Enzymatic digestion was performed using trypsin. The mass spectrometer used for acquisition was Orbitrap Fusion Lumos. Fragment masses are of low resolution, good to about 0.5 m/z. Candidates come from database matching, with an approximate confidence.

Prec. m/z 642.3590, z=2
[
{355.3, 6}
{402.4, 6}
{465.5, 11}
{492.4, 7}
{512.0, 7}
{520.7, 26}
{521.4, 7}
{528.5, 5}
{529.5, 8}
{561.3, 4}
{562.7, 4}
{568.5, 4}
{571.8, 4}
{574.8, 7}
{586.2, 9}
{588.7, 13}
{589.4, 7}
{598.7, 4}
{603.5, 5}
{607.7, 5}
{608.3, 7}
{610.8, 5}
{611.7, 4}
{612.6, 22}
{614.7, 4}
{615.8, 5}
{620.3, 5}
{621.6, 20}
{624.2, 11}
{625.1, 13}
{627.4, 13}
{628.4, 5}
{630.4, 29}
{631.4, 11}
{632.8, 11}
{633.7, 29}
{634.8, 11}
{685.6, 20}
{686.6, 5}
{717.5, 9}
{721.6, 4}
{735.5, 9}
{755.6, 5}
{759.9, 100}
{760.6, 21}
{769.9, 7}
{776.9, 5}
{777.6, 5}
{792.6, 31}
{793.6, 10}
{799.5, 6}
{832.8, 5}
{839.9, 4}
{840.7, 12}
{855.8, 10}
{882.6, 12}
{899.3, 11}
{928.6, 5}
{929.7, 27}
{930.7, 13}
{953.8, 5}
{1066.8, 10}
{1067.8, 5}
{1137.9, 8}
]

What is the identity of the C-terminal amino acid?
Lysine, written K.

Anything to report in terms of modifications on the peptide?
None to report.

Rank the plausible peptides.
LLQHGFADAIAK
P(correct): 99%

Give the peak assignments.
b3+ (355.3); y4+ (402.4); y9++ (465.5); b4+ (492.4); a5+ (521.4); y10++ (529.5); y11++ (586.2); prec-H2O++ (633.7); y7-H2O+ (717.5); y7+ (735.5); y8+ (792.6); y8+ iso1 (793.6); b8+ (882.6); y9+ (929.7); y9+ iso1 (930.7); b9+ (953.8); b10+ (1066.8); b10+ iso1 (1067.8); b11+ (1137.9)

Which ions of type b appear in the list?
b3, b4, b8, b9, b10 and b11.